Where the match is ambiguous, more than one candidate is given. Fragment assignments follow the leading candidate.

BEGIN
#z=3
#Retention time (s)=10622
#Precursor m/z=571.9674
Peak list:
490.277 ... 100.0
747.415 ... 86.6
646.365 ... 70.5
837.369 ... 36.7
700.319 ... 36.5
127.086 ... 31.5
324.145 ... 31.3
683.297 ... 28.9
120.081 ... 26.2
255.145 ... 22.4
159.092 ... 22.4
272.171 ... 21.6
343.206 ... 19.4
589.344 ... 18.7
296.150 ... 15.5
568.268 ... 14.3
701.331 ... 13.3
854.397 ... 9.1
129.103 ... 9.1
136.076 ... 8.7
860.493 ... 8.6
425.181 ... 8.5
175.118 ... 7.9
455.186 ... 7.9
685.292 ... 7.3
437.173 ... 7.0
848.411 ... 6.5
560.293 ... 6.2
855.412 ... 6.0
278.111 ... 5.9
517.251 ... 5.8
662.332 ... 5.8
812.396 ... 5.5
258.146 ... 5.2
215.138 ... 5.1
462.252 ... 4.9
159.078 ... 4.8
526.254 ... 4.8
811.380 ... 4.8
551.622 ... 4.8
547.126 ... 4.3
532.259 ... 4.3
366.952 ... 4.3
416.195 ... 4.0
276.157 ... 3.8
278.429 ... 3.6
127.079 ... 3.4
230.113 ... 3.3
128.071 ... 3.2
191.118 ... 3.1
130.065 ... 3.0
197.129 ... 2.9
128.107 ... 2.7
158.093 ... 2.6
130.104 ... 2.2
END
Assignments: 175.118 -> y1 +R; 272.171 -> y2 +P; 343.206 -> y3 +A; 490.277 -> y4 +F; 589.344 -> y5 +V; 646.365 -> y6 +G; 747.415 -> y7 +T; 860.493 -> y8 +L; 324.145 -> b2 +HW; 455.186 -> b3 +M; 568.268 -> b4 +L; 683.297 -> b5 +D; 854.397 -> b6 +K[Carbamyl]; 158.093 -> y1-17; 255.145 -> y2-17; 437.173 -> b3-18; 837.369 -> b6-17; 526.254 -> b8-17^2+; 296.150 -> a2; 159.078 -> int. TG; 197.129 -> int. LT-18; 215.138 -> int. LT; 258.146 -> int. TGV; 120.081 -> imm(F); 159.092 -> imm(W)
Candidate: HWMLDK[Carbamyl]LTGVFAPR, probability 99%
Error: -1.0 ppm
Intensity explained: 73%
Precursor neutral mass: 1712.880 Da

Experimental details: The sample derives from Homo sapiens. Experimental condition: strain: LoVo. For digestion, trypsin was used. Ions fragmented via HCD.